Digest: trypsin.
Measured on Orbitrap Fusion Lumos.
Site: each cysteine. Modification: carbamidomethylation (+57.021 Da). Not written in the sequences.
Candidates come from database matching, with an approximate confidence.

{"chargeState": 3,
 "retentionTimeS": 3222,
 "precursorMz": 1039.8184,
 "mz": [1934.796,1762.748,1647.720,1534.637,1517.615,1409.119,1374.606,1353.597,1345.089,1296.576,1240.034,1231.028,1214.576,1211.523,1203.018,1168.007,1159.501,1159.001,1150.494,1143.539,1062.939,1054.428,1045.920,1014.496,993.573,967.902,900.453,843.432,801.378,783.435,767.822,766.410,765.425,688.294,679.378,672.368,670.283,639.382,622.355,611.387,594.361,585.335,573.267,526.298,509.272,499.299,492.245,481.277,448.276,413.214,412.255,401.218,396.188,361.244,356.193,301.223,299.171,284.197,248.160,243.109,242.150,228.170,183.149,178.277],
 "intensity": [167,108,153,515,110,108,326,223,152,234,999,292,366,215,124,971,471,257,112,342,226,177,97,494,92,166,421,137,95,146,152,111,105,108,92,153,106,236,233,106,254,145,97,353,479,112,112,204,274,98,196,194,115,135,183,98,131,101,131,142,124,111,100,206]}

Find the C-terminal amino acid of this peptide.
Lysine, symbol K.

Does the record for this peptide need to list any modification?
Yes, the peptide bears oxidation to kynurenine on W11.

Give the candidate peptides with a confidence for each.
#1 IGIQNLGSPLW[Trp->Kynurenin]GDDICCAENGGNSHSLTK - highly likely

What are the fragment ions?
242.15 = internal-IQ, 243.11 = internal-QN, 248.16 = y2, 284.20 = b3, 299.17 = internal-GIQ, 356.19 = internal-IQN, 361.24 = y3, 401.22 = internal-PLW[Trp->Kynurenin], 412.26 = b4, 413.21 = y8-18^2, 448.28 = y4, 509.27 = b5-17, 526.30 = b5, 573.27 = internal-PLW[Trp->Kynurenin]GD, 585.34 = y5, 611.39 = a6, 622.36 = b6-17, 639.38 = b6, 672.37 = y6, 679.38 = b7-17, 688.29 = internal-PLW[Trp->Kynurenin]GDD, 765.43 = b8-18, 766.41 = b8-17, 767.82 = y14^2, 783.44 = b8, 843.43 = y8, 900.45 = y9, 967.90 = y18^2, 993.57 = b10, 1014.50 = y10, 1054.43 = y19-17^2, 1062.94 = y19^2, 1143.54 = y11, 1159.00 = y21-18^2, 1159.50 = y21-17^2, 1168.01 = y21^2, 1203.02 = y22-17^2, 1211.52 = y22^2, 1214.58 = y12, 1231.03 = y23-18^2, 1240.03 = y23^2, 1296.58 = y24^2, 1345.09 = y25-17^2, 1353.60 = y25^2, 1374.61 = y13, 1409.12 = y26-17^2, 1517.62 = y14-17, 1534.64 = y14, 1647.72 = y15, 1762.75 = y16, 1934.80 = y18

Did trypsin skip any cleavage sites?
No, none.